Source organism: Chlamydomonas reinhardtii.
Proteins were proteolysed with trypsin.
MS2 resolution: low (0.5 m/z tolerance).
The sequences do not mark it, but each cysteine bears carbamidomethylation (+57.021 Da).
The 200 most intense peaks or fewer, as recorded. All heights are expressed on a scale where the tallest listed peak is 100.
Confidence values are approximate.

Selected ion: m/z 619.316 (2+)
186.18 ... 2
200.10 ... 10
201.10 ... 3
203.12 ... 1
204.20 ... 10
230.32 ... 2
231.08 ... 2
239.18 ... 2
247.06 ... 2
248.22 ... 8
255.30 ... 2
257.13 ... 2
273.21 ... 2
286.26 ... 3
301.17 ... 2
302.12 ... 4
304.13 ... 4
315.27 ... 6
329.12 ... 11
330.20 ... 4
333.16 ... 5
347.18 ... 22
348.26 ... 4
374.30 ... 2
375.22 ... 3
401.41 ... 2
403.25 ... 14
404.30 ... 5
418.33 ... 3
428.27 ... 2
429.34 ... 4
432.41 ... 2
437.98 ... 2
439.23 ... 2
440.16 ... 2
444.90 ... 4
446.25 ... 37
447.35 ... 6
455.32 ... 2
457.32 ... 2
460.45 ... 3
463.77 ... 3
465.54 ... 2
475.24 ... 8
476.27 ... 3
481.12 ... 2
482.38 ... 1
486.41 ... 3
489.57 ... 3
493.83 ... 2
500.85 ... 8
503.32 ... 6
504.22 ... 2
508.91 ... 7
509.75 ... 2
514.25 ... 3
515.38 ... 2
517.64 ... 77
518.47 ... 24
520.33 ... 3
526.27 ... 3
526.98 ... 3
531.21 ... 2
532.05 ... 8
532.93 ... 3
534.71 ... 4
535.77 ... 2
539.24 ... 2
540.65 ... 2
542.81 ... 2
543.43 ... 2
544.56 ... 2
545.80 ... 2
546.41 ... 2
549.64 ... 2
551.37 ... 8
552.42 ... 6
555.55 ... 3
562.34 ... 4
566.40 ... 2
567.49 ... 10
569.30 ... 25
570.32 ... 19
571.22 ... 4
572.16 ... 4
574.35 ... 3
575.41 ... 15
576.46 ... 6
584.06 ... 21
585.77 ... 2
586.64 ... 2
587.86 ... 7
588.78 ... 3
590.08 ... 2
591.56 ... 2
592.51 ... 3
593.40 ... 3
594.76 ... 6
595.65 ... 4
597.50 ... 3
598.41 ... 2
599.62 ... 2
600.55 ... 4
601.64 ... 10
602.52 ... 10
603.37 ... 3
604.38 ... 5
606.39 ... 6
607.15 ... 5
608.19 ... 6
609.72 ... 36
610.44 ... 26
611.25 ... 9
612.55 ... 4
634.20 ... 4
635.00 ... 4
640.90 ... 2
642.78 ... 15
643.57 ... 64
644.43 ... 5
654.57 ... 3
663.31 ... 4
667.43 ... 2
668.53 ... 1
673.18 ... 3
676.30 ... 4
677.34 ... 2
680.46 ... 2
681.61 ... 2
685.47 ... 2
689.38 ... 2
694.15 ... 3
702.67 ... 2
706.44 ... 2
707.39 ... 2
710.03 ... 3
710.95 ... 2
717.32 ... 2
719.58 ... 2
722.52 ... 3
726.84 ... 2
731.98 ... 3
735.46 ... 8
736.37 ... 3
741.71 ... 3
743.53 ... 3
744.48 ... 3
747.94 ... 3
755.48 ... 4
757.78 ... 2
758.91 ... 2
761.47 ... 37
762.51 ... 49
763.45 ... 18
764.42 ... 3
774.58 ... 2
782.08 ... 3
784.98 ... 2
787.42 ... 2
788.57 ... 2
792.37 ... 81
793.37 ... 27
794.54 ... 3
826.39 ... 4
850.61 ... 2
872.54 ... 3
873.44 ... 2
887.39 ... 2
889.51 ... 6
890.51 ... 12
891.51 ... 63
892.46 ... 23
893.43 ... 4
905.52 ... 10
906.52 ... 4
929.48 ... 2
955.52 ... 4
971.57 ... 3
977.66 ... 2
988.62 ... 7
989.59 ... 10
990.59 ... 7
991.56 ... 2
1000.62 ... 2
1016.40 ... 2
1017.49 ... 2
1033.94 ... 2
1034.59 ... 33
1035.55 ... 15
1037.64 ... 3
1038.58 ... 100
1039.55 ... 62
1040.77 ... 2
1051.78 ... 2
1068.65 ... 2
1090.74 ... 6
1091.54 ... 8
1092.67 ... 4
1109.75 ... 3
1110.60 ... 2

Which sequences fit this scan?
1. AKFVGCEIEGK (almost certain)

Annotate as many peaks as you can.
204.20 -> y2 +GK, 333.16 -> y3 +E, 575.41 -> y5 +EI, 792.37 -> y7 +GC, 891.51 -> y8 +V, 1038.58 -> y9 +F, 584.06 -> y10 2+ +K, 200.10 -> b2 +AK, 347.18 -> b3 +F, 503.32 -> b5 +VG, 663.31 -> b6 +C, 905.52 -> b8 +EI, 1034.59 -> b9 +E, 1091.54 -> b10 +G, 717.32 -> y6-H2O, 329.12 -> b3-H2O, 418.33 -> a4, 446.25 -> y4 or b4, 610.44 -> prec-H2O 2+, 504.22 -> b5 isotope, 576.46 -> y5 isotope, 793.37 -> y7 isotope, 892.46 -> y8 isotope, 906.52 -> b8 isotope, 1035.55 -> b9 isotope, 1039.55 -> y9 isotope, 1092.67 -> b10 isotope

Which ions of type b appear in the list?
b2, b3, b5, b6, b8, b9 and b10.

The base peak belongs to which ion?
Ion y9 is the peak at m/z 1038.58: the last 9 residues (FVGCEIEGK), charge 1+.

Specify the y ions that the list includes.
y2, y3, y5, y7, y8, y9 and y10.

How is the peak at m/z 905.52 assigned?
At m/z 905.52 the ion is b8, which denotes the first 8 residues (AKFVGCEI), charge 1+.